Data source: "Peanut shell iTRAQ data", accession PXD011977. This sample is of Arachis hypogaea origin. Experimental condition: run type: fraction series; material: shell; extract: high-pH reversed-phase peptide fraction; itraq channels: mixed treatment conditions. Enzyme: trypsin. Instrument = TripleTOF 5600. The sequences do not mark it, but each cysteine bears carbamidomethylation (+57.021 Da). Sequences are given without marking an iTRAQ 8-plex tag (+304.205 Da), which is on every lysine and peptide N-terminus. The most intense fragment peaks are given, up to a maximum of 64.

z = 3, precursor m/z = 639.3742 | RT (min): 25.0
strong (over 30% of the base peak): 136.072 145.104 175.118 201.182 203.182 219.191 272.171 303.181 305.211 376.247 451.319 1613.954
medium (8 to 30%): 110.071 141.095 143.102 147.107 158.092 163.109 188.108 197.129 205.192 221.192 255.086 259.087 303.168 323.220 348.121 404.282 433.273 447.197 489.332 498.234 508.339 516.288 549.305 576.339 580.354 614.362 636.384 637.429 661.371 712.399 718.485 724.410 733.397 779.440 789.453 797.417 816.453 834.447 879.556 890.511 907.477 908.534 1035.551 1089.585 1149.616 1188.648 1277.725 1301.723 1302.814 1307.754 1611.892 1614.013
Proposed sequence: AIFSFKVPDQR (prob. 0.98)
Chemical formula: C75[13C]14H142N22[15N]2O22
Calculated mass: 1915.1141 Da
Precursor error: -6.9 ppm
Bond coverage: 5 of 10
Stretches of unproven order: F3-K6, V7-D9
Peak assignments:
158.09	y1-NH3
175.12	y1
303.18	y2
305.21	cleaved tag
376.25	b1
489.33	b2
498.23	y4-NH3
1302.81	b6
1613.95	b9